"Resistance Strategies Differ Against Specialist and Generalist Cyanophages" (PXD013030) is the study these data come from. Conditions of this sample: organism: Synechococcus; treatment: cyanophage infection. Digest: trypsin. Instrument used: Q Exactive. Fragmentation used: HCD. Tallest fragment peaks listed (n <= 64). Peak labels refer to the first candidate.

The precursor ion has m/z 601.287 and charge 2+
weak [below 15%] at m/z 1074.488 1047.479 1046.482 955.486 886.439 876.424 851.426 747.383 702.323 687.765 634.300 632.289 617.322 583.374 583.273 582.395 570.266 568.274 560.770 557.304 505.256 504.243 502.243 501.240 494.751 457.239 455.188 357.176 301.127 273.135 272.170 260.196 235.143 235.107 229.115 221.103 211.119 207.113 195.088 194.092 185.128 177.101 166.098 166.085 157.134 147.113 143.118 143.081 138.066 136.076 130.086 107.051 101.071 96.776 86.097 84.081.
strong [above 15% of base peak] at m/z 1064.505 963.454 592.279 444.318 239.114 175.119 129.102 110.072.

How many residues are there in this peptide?
10 residues in total.

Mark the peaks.
175.12 -> y(1) +R, 505.26 -> y(4) +QMA, 634.30 -> y(5) +E, 747.38 -> y(6) +I, 876.42 -> y(7) +E, 963.45 -> y(8) +S, 1064.51 -> y(9) +T, 239.11 -> b(2) +HT, 455.19 -> b(4) +SE, 568.27 -> b(5) +I, 1046.48 -> y(9)-H2O, 1047.48 -> y(9)-NH3, 221.10 -> b(2)-H2O, 211.12 -> a(2), 592.28 -> precursor-H2O^2, 86.10 -> L/I immonium, 101.07 -> Q immonium, 110.07 -> H immonium

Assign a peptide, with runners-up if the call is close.
HTSEIEQMAR
Confidence: 99%

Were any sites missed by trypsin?
Zero missed sites.

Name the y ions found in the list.
y1, y4, y5, y6, y7, y8 and y9.

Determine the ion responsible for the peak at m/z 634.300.
The ion observed at m/z 634.300 is y(5). It represents the last 5 residues (EQMAR), charge 1+.

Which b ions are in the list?
b2, b4 and b5.